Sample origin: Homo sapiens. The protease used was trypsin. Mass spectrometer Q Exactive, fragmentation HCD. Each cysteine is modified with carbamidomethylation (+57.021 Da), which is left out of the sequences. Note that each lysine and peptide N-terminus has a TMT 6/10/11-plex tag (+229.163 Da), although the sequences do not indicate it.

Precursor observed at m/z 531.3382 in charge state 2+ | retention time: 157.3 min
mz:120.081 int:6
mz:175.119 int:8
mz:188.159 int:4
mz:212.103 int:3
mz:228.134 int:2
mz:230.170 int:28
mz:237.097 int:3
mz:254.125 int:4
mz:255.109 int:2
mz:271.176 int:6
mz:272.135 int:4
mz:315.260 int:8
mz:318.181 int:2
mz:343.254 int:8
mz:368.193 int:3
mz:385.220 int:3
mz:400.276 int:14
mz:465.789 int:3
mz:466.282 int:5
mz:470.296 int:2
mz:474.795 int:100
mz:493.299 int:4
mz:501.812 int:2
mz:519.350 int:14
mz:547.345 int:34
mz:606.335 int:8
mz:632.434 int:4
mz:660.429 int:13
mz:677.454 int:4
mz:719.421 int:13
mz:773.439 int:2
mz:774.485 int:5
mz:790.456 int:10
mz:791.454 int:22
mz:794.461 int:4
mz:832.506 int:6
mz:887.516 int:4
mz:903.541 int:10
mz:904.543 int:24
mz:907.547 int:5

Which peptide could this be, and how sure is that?
LGFLNRL
ID confidence: near certain, 99%

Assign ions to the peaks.
immonium F 120.081
tag ion 230.170
y2-NH3+ 271.176
a1+ 315.260
int. GFL 318.181
b1+ 343.254
y3-NH3+ 385.220
b2+ 400.276
b6++ 465.789
a3+ 519.350
b3+ 547.345
a4+ 632.434
b4+ 660.429
y6+ 719.421

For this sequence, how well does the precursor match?
m/z calculated: 531.3371. Resulting error: +2.1 ppm.

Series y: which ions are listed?
y6.